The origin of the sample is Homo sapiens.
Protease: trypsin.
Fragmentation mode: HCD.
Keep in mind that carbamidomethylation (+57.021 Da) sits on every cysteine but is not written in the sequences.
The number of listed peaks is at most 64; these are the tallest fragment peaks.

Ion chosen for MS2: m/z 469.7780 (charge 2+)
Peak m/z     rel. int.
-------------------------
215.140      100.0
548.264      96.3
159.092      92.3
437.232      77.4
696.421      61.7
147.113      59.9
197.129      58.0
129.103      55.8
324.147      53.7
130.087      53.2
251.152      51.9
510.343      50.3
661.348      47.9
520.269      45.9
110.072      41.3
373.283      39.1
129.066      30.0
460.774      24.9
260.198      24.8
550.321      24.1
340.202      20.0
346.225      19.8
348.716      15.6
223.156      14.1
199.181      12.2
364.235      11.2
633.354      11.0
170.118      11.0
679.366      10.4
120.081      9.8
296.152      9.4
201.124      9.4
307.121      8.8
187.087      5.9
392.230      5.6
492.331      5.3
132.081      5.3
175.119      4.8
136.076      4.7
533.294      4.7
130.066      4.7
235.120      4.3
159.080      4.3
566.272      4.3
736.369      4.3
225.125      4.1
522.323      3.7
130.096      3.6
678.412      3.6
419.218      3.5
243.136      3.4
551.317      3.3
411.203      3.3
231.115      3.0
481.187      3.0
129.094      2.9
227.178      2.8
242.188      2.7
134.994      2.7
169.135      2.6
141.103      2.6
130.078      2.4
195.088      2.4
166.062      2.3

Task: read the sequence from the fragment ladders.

Given a precursor m/z of 469.7780 and a charge of 2+, the neutral mass equals 937.541 Da.

y ladder, starting at 19.018 for water plus a proton, read from the C-terminus:
y1 147.113: +128.095 = K
y2 260.198: +113.085 = L/I
y3 373.283: +113.085 = L/I
y4 510.343: +137.060 = H
y5 696.421: +186.078 = W
Subtracting the last y ion from MH+: 242.13 = a gap (could be E + L/I, or K + N, in either order)

b ladder, read from the N-terminal end, beginning with a proton (1.007):
b2 243.136: +242.129 = a gap (could be E + L/I, or K + N, in either order)
b4 566.272: +323.136 = a gap (could be H + W, in either order)
b5 679.366: +113.094 = L/I
What is left from the last b ion to MH+ less water: 241.17 = a gap (could be K + L/I, in either order)

Partial sequence: (242.129 Da)WHLLK. L stands for leucine or isoleucine, which have the same mass.

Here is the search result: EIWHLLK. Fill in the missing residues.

EI accounts for the 242.129 gap (calc. 242.127).
Its calculated mass is 937.539 Da, and the precursor gives 937.541.

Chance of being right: 98%
Peak identities:
215.140 a2
548.264 b4-H2O
159.092 imm. W
437.232 internal IWH
696.421 y5
147.113 y1
129.103 y1-H2O
324.147 internal WH
130.087 y1-NH3
251.152 internal HL
510.343 y4
661.348 b5-H2O
110.072 imm. H
373.283 y3
460.774 parent-H2O 2+
260.198 y2
340.202 y5-NH3 2+
348.716 y5 2+
223.156 internal HL-CO
199.181 internal LL-CO
364.235 internal HLL
679.366 b5
296.152 internal WH-CO
492.331 y4-H2O
566.272 b4
225.125 b2-H2O
243.136 b2
411.203 b3-H2O
227.178 internal LL
242.188 y2-H2O